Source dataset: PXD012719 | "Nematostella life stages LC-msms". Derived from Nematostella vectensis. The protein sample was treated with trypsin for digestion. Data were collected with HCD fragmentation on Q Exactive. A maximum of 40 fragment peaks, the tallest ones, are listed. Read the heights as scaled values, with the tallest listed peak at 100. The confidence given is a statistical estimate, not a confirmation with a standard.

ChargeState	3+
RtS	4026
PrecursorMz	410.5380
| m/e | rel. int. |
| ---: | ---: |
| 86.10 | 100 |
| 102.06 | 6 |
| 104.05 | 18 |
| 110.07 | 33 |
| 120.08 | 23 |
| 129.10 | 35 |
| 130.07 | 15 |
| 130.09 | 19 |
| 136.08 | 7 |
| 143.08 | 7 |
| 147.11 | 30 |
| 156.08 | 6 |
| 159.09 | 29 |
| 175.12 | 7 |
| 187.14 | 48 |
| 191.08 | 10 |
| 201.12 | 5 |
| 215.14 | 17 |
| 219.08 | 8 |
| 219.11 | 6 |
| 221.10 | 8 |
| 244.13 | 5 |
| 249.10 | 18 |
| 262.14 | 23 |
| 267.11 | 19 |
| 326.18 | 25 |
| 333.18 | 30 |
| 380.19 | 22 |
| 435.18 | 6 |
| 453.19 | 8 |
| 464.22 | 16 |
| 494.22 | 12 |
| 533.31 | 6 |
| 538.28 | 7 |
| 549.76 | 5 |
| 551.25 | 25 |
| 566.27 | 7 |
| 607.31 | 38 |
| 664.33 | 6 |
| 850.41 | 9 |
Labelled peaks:
mz,ion
147.11,y1 +K
262.14,y2 +D
333.18,y3 +A
464.22,y4 +M
551.25,y5 +S
664.33,y6 +L
850.41,y7 +W
380.19,b3 +LEH
566.27,b4 +W
129.10,y1-H2O
130.09,y1-NH3
244.13,y2-H2O
549.76,y9-H2O^2
215.14,a2
538.28,a4
191.08,int. SM-CO
201.12,int. LS
219.08,int. SM
249.10,int. EH-H2O
267.11,int. EH
435.18,int. EHW-H2O
453.19,int. EHW
86.10,imm L/I
102.06,imm E
104.05,imm M
110.07,imm H
159.09,imm W
Putative peptide: LEHWLSMADK
P(correct): 0.99
Lower-ranked matches: nothing close
PTMs: none
Monoisotopic mass: 1228.5910 Da
Precursor mass error: +0.9 ppm
Intensity explained: 71%
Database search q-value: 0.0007
From protein: phosphoenolpyruvate carboxykinase (GTP) (NEMVEDRAFT_v1g103590, A7S418)
Residues: 490-499
Species: Nematostella vectensis